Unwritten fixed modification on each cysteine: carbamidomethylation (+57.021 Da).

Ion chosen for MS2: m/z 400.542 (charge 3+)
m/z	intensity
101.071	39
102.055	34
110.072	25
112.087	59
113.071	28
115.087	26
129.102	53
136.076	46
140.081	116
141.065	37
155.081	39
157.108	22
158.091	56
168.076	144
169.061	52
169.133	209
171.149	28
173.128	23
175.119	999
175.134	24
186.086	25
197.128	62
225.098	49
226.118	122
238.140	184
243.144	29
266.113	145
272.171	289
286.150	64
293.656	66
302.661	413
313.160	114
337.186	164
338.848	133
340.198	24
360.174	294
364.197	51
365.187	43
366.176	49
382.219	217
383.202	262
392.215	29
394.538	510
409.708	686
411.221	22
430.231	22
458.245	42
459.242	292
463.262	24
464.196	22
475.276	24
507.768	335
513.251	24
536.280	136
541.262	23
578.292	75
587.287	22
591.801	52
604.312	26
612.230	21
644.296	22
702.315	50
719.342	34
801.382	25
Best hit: QGPVVDESGRR (very high)
Mods: none
Formula: C48H82N18O18
Share of listed intensity explained: 73%
Bond coverage: 8 of 10
Neutral mass: 1198.604 Da
Fragment assignments: 175.119 [y1]; 475.276 [y4]; 238.140 [y4^2]; 604.312 [y5]; 302.661 [y5^2]; 719.342 [y6]; 360.174 [y6^2]; 409.708 [y7^2]; 459.242 [y8^2]; 507.768 [y9^2]; 338.848 [y9^3]; 536.280 [y10^2]; 186.086 [b2]; 513.251 [b10^2]; 157.108 [y1-H2O]; 458.245 [y4-NH3]; 587.287 [y5-NH3]; 293.656 [y5-H2O^2]; 702.315 [y6-NH3]; 801.382 [y7-NH3]; 168.076 [b2-H2O]; 169.061 [b2-NH3]; 266.113 [b3-NH3]; 364.197 [b4-H2O]; 463.262 [b5-H2O]; 578.292 [b6-H2O]; 101.071 [a1]; 158.091 [a2]; 394.538 [prec-H2O^3]; 155.081 [GP internal]; 169.133 [PV-CO internal]; 197.128 [PV internal]; 411.221 [PVVD internal]; 102.055 [imm(E)]; 112.087 [imm(R-NH3)]

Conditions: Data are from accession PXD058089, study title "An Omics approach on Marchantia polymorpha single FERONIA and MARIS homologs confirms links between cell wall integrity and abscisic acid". Sample origin: Marchantia polymorpha. Proteins were digested with trypsin. The fragmentation method was HCD, and the measurements were made on Q Exactive Plus.